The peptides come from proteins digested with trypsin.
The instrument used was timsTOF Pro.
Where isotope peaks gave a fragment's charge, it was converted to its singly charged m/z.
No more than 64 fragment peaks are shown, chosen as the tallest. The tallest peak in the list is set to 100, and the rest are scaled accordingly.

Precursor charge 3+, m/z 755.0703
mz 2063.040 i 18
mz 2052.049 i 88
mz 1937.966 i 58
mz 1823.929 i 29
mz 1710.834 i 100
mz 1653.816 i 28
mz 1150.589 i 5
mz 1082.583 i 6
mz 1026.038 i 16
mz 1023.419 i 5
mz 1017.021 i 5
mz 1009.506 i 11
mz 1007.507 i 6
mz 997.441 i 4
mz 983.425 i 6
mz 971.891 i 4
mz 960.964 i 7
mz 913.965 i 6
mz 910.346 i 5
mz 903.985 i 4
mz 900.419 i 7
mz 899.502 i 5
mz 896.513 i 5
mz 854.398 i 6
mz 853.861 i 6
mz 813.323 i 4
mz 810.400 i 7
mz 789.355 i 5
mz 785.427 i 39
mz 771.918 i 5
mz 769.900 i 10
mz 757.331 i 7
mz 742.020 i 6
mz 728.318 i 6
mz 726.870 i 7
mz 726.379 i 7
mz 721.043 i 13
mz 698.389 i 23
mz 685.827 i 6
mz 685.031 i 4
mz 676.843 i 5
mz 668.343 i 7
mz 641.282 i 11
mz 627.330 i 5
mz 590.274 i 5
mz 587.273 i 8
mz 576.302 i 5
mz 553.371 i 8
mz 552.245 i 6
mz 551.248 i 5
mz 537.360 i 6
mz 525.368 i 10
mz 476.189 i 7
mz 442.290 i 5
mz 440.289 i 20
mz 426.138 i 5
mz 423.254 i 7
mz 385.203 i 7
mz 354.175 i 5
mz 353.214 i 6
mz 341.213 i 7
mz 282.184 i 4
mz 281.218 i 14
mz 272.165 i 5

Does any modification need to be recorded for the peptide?
The answer is no.

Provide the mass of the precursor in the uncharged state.
Computed: 2262.189 Da. Method: (m/z − 1.00728) × 3.

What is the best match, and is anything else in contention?
VLLNLGDSVTTDHISPAGNIAR
P(correct): 0.99

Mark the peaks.
423.25 = b4-NH3, 440.29 = b4, 553.37 = b5, 668.34 = y13-NH3^2+, 676.84 = y13^2+, 698.39 = y7, 726.38 = y14^2+, 769.90 = y15^2+, 785.43 = y8, 960.96 = y19-NH3^2+, 1017.02 = y20-H2O^2+, 1026.04 = y20^2+, 1082.58 = y21^2+, 1150.59 = y11, 1653.82 = y16, 1710.83 = y17, 1823.93 = y18, 1937.97 = y19